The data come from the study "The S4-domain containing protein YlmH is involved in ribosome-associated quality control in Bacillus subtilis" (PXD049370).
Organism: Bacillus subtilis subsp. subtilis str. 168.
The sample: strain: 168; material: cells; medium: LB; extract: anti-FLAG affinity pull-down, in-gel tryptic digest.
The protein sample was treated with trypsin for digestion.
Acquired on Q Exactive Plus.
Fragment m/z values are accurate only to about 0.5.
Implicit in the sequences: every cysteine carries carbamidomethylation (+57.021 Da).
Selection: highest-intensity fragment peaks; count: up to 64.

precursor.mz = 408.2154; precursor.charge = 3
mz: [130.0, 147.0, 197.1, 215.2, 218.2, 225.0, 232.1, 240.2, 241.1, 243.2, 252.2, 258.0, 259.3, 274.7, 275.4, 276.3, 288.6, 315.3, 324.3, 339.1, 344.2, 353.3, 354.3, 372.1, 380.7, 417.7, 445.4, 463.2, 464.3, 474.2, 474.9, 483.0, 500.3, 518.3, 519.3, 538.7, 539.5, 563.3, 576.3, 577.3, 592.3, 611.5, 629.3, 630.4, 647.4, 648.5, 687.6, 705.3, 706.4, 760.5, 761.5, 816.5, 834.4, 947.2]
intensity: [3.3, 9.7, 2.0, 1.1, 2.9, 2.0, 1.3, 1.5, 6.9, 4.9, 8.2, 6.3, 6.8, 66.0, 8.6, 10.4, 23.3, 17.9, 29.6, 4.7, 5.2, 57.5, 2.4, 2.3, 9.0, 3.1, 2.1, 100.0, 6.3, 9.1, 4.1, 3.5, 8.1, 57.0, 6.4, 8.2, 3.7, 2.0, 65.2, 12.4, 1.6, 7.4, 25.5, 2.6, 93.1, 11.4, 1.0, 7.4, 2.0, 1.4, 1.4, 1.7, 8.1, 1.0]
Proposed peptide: DHPLIEELEK [0.99]
Chemical formula: C54H87N13O19; Calculated mass: 1221.6241 Da; Share of listed intensity explained: 79%; Bond coverage: 6 of 9; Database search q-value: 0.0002; Protein match: Uncharacterized protein YabN (yabN, P37556); Protein's organism: Bacillus subtilis
Annotation: y1-NH3 (130.0), y1 (147.0), a2 (225.0), y2 (276.3), b5^2+ (288.6), y5-H2O^2+ (315.3), y5^2+ (324.3), b6-H2O^2+ (344.2), b6^2+ (353.3), y6^2+ (380.7), b7^2+ (417.7), b4 (463.2), b4 isotope (464.3), b8^2+ (474.2), y4-H2O (500.3), y4 (518.3), y4 isotope (519.3), b9^2+ (538.7), b5 (576.3), b5 isotope (577.3), y5-H2O (629.3), y5-H2O isotope (630.4), y5 (647.4), y5 isotope (648.5), b6 (705.3), b6 isotope (706.4), y6 (760.5), b7 (834.4)